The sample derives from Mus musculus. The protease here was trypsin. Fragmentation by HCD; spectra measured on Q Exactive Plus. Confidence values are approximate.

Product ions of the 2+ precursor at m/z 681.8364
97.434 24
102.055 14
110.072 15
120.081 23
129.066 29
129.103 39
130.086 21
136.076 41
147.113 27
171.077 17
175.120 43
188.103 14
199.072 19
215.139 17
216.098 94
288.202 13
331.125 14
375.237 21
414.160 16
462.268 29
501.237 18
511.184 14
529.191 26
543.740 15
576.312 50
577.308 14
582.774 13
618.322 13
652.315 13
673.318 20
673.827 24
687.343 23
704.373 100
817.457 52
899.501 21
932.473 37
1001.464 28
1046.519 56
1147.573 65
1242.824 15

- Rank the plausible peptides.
  TNTNDIQNSSLR
Match confidence: 99%

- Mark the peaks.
  175.120 = y1 | 288.202 = y2 | 375.237 = y3 | 462.268 = y4 | 576.312 = y5 | 704.373 = y6 | 817.457 = y7 | 932.473 = y8 | 1046.519 = y9 | 1147.573 = y10 | 216.098 = b2 | 687.343 = y6-NH3 | 199.072 = b2-NH3 | 414.160 = b4-NH3 | 529.191 = b5-NH3 | 188.103 = a2 | 673.318 = p-NH3(2+) | 331.125 = internal TND

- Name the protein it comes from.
  Coiled-coil domain-containing protein 73 (Ccdc73, Q8CDM4), residues 743 to 754.

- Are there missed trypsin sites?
  Missed cleavages: none.

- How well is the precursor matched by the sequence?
  A theoretical m/z of 681.8340 puts the error at +3.5 ppm.